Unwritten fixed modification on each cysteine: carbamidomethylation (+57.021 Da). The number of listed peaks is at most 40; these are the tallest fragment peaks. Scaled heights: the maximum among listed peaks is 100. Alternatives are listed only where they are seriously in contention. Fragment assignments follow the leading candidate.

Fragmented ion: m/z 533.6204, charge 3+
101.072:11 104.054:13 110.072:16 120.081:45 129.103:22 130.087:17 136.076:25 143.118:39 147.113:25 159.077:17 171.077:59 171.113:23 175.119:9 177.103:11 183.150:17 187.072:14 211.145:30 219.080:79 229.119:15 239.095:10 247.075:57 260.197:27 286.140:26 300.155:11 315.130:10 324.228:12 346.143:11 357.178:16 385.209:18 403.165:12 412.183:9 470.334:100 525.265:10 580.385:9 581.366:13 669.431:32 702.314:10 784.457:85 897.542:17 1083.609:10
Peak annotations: {"y1": 147.113, "y2": 260.197, "y4": 470.334, "y6": 669.431, "y7": 784.457, "y8": 897.542, "y10": 1083.609, "b2": 247.075, "b3": 346.143, "b4": 403.165, "b7": 702.314, "y1-H2O": 129.103, "y1-NH3": 130.087, "y5-NH3": 581.366, "a2": 219.080, "int GL-CO": 143.118, "int DA-CO": 159.077, "int GL": 171.113, "int PL-CO": 183.150, "int DA": 187.072, "int PL": 211.145, "int LD": 229.119, "int GLD": 286.140, "int LDA": 300.155, "int DAQ": 315.130, "int PLL": 324.228, "int GLDA": 357.178, "int VGLD": 385.209, "int DAQP": 412.183, "immonium Q": 101.072, "immonium M": 104.054}
Best candidate: DMVGLDALDAQPLLK [99%]
Theoretical neutral mass: 1597.8385 Da
Bonds covered: 10 of 14
Organism: Homo sapiens
Stretches of unproven order: D1-M2, D6-A7, A10-Q11, P12-L13

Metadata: The sample derives from Homo sapiens. Sample conditions: material: kidney tissue; method: LC-MS/MS, Q Exactive HF. Digestion protease: trypsin. For these spectra the fragmentation method was HCD.